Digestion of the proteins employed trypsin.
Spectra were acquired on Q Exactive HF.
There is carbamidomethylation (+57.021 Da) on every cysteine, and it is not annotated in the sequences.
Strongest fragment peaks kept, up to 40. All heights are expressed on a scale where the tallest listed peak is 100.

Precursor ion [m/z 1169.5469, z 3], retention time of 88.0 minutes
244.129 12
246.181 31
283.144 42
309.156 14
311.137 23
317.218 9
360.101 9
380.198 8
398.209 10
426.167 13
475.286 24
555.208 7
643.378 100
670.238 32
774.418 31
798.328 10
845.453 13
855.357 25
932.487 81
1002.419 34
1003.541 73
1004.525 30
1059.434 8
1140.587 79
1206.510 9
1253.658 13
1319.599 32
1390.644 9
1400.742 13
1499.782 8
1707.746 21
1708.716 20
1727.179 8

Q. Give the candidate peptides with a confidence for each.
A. FYDEDKGFGFIASDDGQDVFLHASAMPAGTAVK (confident)

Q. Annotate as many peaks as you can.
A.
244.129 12 internal DK
246.181 31 y2
283.144 42 a2
309.156 14 none
311.137 23 b2
317.218 9 y3
360.101 9 internal DED
380.198 8 none
398.209 10 none
426.167 13 b3
475.286 24 y5
555.208 7 b4
643.378 100 y7
670.238 32 b5
774.418 31 y8
798.328 10 b6
845.453 13 y9
855.357 25 b7
932.487 81 y10
1002.419 34 b8
1003.541 73 y11
1004.525 30 none
1059.434 8 b9
1140.587 79 y12
1206.510 9 b10
1253.658 13 y13
1319.599 32 b11
1390.644 9 b12
1400.742 13 y14
1499.782 8 y15
1707.746 21 b15
1708.716 20 none
1727.179 8 none

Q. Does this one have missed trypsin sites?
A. Yes, 1: after K6.